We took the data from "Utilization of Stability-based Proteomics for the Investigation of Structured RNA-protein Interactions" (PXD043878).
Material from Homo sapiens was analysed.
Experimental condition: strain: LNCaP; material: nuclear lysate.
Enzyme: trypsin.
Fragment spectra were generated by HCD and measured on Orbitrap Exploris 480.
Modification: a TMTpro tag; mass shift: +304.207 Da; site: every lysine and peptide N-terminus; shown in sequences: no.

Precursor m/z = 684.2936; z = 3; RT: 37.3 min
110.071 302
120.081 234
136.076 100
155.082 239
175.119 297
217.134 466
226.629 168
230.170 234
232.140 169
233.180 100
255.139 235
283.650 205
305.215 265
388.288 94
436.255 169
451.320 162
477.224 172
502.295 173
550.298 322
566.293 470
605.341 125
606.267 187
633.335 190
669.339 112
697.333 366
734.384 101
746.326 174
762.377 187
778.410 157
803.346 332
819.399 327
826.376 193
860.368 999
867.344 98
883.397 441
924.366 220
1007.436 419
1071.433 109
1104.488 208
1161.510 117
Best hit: M[Oxidation]GGMEGPFGGGM[Oxidation]ENMGR - uncertain, 55% or MGGM[Oxidation]EGPFGGGM[Oxidation]ENMGR - uncertain, 45%
The fragments leave the site open.
From protein: Heterogeneous nuclear ribonucleoprotein M (HNRNPM, P52272)
Location: 346-362
Species: Homo sapiens
Precursor neutral mass: 2049.859 Da
Peak assignments under the best match: 120.081 imm(F), 175.119 y1, 232.140 y2, 305.215 intact tag, 477.224 y4, 502.295 b3-CH4SO, 566.293 b3, 606.267 y5, 633.335 b4-CH4SO, 669.339 a4, 697.333 b4, 746.326 y7-CH4SO, 762.377 b5-CH4SO, 803.346 y8-CH4SO, 819.399 b6-CH4SO, 826.376 b5, 860.368 y9-CH4SO, 867.344 y8, 883.397 b6, 924.366 y9, 1007.436 y10-CH4SO, 1071.433 y10, 1104.488 y11-CH4SO, 1161.510 y12-CH4SO